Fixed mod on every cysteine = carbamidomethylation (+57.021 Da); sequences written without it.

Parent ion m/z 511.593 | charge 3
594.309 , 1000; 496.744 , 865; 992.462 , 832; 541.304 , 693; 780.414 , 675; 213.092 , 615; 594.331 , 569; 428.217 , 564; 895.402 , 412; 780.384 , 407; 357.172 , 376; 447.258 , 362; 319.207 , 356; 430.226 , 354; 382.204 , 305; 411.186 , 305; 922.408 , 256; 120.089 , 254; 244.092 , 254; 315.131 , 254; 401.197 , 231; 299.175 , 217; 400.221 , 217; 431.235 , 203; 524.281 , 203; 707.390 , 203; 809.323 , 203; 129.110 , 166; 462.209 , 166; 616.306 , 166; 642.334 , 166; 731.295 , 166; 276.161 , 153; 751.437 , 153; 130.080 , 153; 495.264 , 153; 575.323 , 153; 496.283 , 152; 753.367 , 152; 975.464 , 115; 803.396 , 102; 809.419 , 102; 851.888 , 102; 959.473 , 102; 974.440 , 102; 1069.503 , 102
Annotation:
496.74: y8++
541.30: b5
780.41: y6
594.33: y5
428.22: b4
447.26: y4
430.23: y4-NH3
411.19: b4-NH3
315.13: internal ANE
299.18: b3
400.22: a4
524.28: b5-NH3
975.46: y8-NH3
1069.50: b9-NH3
Proposed sequence: LANELPDWFQTAK (prob. 99%)
Modified residues: none; Intensity explained: 40%; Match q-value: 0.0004; Taxon: Homo sapiens; Stretches of unproven order: L1-N3, P6-D7, Q10-K13

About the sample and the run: organism=Homo sapiens. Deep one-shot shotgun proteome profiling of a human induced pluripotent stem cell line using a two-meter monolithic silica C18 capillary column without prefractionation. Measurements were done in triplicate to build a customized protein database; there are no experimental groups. Sample details: strain: induced pluripotent stem cell line 606A1, passage 46; material: cell lysate. Digestion: trypsin. The instrument was TripleTOF 5600.